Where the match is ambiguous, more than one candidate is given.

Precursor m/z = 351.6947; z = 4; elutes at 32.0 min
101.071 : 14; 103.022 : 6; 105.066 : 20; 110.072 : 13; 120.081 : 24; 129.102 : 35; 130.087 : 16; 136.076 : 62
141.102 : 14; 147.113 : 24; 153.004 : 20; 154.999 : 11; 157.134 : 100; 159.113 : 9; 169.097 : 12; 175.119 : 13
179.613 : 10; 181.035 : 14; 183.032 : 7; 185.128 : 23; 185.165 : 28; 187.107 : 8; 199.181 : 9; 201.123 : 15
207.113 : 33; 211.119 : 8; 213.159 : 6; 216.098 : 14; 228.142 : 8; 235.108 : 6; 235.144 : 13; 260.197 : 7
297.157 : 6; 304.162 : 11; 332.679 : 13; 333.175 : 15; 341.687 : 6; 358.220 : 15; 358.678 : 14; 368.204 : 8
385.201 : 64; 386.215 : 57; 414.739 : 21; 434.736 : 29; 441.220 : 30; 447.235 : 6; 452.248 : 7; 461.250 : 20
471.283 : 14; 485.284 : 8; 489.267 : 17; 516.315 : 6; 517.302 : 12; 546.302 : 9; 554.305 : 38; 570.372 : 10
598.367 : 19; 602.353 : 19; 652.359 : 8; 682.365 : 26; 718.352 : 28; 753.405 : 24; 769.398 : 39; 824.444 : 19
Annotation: 136.08 -> imm(Y), 386.22 -> b4, 129.10 -> y1-H2O, 147.11 -> y1, 753.41 -> y5, 461.25 -> y7++, 824.44 -> y6, 130.09 -> y1-NH3, 358.22 -> a4, 471.28 -> y3-H2O, 228.14 -> b2, 368.20 -> b4-H2O, 211.12 -> b2-NH3, 652.36 -> y4, 452.25 -> y7-H2O++
Candidates, best first: {"ARASPPATYRWK": "99%"}
Modifications: none | Molecular formula: C64H98N20O16 | Error: +1.9 ppm | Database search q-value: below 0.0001
Probably co-isolated: ALVSQLHER, charge 3, m/z 351.53; its peaks: 175.12 -> y1, 185.13 -> b2, 304.16 -> y2, 441.22 -> y3, 554.31 -> y4, 682.37 -> y5, 769.40 -> y6

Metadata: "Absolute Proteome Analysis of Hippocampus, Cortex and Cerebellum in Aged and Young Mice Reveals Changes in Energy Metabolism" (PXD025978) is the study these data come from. The sample was obtained from Mus musculus. Sample conditions: strain: C57BL/10J; extract: SDS lysate, MED FASP LysC and trypsin digest. Enzyme used for proteolysis: trypsin. The peptide ions were fragmented by HCD; the mass spectrometer was Q Exactive HF.